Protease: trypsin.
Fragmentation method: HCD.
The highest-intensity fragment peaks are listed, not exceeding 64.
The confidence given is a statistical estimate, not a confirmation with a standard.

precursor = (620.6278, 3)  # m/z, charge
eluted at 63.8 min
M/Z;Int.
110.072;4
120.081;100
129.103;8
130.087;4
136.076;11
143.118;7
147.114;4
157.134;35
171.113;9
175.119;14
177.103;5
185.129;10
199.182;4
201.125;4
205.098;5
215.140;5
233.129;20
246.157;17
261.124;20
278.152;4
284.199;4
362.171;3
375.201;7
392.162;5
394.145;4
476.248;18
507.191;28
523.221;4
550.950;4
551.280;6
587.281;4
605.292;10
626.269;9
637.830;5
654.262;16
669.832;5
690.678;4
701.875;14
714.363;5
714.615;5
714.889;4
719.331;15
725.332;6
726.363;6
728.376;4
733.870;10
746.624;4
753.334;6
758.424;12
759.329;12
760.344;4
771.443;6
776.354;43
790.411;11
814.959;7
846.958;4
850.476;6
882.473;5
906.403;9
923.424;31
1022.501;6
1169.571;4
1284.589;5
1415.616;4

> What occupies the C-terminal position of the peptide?
R (arginine).

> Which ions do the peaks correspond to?
120.081 imm. F, 136.076 imm. Y, 157.134 a2, 175.119 y1, 177.103 int FG-CO, 185.129 b2, 205.098 int FG, 233.129 int PY-CO, 246.157 y2, 261.124 int PY, 362.171 int DFV, 375.201 y3, 392.162 int PYM, 394.145 int MDF, 476.248 y4, 507.191 int PYMD, 587.281 y5-H2O, 605.292 y5, 654.262 int PYMDF, 719.331 y6, 753.334 int PYMDFV, 759.329 y7-NH3, 776.354 y7, 906.403 y8-NH3, 923.424 y8, 1022.501 y9, 1169.571 y10, 1284.589 y11

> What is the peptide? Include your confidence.
ALPYMDFVFGNETEAR
Probability correct: 99%